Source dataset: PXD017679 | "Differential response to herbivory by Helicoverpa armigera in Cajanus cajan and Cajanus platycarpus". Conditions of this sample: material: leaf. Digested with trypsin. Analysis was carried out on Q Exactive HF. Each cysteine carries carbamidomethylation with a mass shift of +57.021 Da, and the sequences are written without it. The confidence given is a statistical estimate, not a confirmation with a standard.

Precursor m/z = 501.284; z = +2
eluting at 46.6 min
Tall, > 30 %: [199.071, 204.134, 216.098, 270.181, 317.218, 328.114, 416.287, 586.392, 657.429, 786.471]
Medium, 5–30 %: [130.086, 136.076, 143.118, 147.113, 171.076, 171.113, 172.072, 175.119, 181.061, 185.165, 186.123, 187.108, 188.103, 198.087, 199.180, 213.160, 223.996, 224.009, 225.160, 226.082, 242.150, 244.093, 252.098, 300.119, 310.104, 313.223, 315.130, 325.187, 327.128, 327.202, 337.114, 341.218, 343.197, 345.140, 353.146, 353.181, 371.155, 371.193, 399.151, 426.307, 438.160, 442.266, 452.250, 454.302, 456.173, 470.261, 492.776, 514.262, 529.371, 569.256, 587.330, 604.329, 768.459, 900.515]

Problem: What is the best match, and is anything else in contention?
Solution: TNEAGIVLGK, probability 99%

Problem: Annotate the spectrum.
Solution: 317.218 y3, 586.392 y6, 216.098 b2, 204.134 y2, 657.429 y7, 416.287 y4, 328.114 b3-NH3, 270.181 internal GIV, 786.471 y8, 199.071 b2-NH3, 147.113 y1, 341.218 internal AGIV, 242.150 internal AGI, 345.140 b3, 186.123 y2-H2O, 130.086 y1-NH3, 244.093 internal NE, 371.193 internal EAGI, 171.113 internal GI, 768.459 y8-H2O, 143.118 internal GI-CO, 198.087 b2-H2O, 529.371 y5, 188.103 a2, 226.082 internal NE-H2O, 185.165 internal IV-CO, 399.151 b4-NH3, 315.130 internal NEA, 213.160 internal IV, 187.108 y2-NH3, 492.776 precursor-NH3^2+, 327.128 b3-H2O, 456.173 b5-NH3, 900.515 y9, 569.256 b6-NH3

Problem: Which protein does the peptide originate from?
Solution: 2-isopropylmalate synthase (KK1_008131, A0A151U7Z0), residues 312 to 321.

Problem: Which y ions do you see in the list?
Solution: y1, y2, y3, y4, y5, y6, y7, y8 and y9.